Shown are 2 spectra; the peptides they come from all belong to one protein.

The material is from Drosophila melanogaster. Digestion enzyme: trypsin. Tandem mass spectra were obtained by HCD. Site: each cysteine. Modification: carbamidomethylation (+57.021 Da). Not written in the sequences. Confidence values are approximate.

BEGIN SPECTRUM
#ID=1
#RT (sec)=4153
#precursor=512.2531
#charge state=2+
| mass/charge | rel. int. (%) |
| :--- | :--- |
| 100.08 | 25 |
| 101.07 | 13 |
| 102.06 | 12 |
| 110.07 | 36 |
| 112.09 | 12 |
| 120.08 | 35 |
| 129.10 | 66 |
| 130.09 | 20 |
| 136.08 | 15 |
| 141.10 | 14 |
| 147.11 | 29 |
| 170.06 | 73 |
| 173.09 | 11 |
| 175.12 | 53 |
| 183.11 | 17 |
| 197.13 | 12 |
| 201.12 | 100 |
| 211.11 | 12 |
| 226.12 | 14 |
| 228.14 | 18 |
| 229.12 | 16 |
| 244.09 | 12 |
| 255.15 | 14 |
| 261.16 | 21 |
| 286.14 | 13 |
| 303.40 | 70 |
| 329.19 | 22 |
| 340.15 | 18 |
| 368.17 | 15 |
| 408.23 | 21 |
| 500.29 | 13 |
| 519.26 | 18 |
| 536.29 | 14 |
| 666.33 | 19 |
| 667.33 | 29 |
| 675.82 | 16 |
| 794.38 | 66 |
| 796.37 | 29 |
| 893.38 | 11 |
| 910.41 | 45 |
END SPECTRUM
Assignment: INEMQFNK [99%]
Peak identities: 129.10 y1-H2O, 910.41 y7, 120.08 imm F, 147.11 y1, 667.33 y5, 796.37 y6, 408.23 y3, 261.16 y2, 130.09 y1-NH3, 340.15 b3-NH3, 519.26 y4-NH3, 228.14 b2, 536.29 y4, 101.07 imm Q, 102.06 imm E, 211.11 b2-NH3, 893.38 y7-NH3

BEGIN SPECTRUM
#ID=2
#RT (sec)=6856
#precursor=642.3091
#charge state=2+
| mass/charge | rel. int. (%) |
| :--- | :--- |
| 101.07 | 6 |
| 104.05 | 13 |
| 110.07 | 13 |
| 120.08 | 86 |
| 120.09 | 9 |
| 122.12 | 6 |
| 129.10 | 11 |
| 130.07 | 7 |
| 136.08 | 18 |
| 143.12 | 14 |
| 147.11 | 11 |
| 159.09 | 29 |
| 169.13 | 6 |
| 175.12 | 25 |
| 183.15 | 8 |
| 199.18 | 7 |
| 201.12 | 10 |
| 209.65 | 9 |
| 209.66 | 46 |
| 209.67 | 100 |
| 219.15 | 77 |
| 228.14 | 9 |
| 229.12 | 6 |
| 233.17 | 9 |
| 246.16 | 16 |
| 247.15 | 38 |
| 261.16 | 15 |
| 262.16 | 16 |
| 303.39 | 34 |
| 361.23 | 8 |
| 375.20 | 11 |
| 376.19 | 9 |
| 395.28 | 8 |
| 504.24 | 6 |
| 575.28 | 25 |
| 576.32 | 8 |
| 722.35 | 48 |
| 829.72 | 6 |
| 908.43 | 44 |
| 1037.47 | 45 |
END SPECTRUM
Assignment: FVEWFAEEAR [99%]
Peak identities: 120.08 imm F, 219.15 a2, 722.35 y6, 1037.47 y8, 908.43 y7, 247.15 b2, 159.09 imm W, 175.12 y1, 575.28 y5, 246.16 y2, 375.20 y3, 201.12 internal-VE-CO, 376.19 b3, 229.12 internal-VE, 504.24 y4

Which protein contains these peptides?
Succinate-semialdehyde dehydrogenase (Ssadh, Q9VBP6).

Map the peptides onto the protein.
FVEWFAEEAR (136-145), INEMQFNK (354-361).

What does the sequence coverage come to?
Together they cover 18 out of 509 residues (4%).